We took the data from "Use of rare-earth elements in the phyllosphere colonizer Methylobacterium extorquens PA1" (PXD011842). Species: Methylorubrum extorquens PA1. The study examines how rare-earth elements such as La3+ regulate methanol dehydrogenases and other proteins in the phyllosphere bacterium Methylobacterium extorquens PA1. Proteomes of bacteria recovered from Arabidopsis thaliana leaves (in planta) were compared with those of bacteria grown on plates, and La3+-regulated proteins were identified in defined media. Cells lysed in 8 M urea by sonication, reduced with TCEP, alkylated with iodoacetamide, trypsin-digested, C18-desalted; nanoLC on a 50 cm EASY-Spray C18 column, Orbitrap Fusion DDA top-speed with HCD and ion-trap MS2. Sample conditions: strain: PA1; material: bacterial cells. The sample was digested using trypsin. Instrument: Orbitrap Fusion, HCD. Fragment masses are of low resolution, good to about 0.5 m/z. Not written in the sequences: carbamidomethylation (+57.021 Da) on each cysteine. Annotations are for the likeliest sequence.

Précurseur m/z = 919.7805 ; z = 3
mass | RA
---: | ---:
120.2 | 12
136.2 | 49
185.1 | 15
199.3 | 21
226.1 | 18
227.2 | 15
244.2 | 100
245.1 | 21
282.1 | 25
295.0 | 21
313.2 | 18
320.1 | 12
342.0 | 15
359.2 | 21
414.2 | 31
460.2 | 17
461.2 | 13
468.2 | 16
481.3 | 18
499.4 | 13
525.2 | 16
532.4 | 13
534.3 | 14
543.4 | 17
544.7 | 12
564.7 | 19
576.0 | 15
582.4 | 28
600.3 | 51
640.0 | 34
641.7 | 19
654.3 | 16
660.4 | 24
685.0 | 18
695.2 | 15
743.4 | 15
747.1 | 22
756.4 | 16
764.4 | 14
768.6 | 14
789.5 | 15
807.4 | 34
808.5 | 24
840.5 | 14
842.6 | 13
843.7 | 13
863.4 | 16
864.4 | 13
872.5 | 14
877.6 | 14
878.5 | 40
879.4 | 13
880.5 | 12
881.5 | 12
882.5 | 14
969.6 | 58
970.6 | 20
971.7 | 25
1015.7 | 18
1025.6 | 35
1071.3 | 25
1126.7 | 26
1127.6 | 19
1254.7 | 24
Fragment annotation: 120.2 (F immonium), 136.2 (Y immonium), 244.2 (y2), 359.2 (y3), 460.2 (y4), 481.3 (b5-H2O), 499.4 (b5), 600.3 (b6), 660.4 (y6), 743.4 (b15-H2O^2), 807.4 (y7), 863.4 (b9-H2O), 878.5 (y8), 879.4 (y8 13C), 1025.6 (y9), 1126.7 (y10), 1127.6 (y10 13C), 1254.7 (y12)
Sequences that fit: {"VSPSQTPALADADSYGATFAFTVTDPK": "very strong, 99%"}
Mods: none
Mass error: +0.6 ppm
Matched intensity: 38%
Protein match: Putative ABC-type Co2+ transport system, periplasmic component (Mchl_1473, B7KRY6)
Location: 215-241
Precursor neutral mass: 2756.320 Da